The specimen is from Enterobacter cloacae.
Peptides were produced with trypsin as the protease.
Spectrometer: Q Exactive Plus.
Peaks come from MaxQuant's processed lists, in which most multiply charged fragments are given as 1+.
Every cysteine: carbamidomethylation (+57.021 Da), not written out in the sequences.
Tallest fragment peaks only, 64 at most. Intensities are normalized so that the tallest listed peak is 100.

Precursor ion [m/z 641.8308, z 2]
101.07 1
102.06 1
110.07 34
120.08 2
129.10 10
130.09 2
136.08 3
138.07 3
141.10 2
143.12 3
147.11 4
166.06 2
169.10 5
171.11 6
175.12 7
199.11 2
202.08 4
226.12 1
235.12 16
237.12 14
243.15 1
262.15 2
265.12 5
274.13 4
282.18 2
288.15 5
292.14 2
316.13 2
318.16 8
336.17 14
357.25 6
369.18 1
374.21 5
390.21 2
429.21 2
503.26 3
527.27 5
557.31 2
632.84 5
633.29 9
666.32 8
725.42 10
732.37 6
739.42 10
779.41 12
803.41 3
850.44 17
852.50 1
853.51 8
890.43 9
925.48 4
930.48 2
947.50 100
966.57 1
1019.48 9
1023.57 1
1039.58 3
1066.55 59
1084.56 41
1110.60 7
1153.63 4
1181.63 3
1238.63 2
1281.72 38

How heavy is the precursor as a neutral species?
First m/z − 1.00728, then × 2: 1281.647 Da.

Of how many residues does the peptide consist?
Number of residues: 11.

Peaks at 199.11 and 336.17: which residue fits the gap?
Observed difference: 137.06. Matching residue: histidine (H). Residue mass: 137.06.

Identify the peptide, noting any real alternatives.
TPHPALYEAQR
Conf.: secure
Lower-ranked matches: none close

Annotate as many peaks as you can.
947.50	y(8)
1066.55	y(9)-H2O
1084.56	y(9)
110.07	Imm-H
850.44	y(7)
235.12	int PH
336.17	b(3)
779.41	y(6)
318.16	b(3)-H2O
666.32	y(5)
175.12	y(1)
171.11	a(2)
169.10	int PA
374.21	y(3)
136.08	Imm-Y
503.26	y(4)
199.11	b(2)
390.21	y(6)²⁺
141.10	int PA-CO
282.18	int PAL
930.48	y(8)-NH3
101.07	Imm-Q
102.06	Imm-E

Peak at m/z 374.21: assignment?
That peak, m/z 374.21, is y(3): the last 3 residues (AQR), charge 1+.